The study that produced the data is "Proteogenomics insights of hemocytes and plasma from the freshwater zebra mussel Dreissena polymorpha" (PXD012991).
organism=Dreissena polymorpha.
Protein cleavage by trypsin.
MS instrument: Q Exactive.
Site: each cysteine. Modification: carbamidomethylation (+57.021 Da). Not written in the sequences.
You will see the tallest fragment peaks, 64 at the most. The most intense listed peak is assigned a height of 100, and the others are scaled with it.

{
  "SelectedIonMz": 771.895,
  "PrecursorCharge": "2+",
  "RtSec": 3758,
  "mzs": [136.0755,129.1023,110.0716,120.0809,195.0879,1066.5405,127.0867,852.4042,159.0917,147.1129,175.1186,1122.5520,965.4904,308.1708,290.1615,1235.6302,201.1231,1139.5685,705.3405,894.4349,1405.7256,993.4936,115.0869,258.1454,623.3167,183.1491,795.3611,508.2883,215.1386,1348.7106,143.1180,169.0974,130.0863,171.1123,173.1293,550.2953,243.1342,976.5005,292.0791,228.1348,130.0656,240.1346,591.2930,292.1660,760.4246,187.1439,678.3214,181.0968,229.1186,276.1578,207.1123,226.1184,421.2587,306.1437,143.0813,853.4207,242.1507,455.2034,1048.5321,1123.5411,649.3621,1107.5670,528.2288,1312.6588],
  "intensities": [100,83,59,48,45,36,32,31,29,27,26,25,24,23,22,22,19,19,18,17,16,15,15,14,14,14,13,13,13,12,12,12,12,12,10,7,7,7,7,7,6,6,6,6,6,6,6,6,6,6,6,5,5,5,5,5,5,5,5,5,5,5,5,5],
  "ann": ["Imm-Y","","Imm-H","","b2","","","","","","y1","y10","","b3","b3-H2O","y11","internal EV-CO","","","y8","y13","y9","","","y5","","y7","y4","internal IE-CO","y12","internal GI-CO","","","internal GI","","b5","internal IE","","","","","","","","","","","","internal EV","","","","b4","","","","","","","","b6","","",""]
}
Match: HGIIEVVGDDIYGR 0.90
Mods: none | Molecular formula: C68H107N19O22 | Calculated mass: 1541.7838 Da | Bonds covered: 10 of 13 | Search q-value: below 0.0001 | Protein match: Rho GTPase-activating protein 1 (DPMN_040948, A0A9D4CYK0) | Taxon: Dreissena polymorpha | Observed mass: 1541.775 Da | Order not shown by the fragments: G8-D9, I11-G13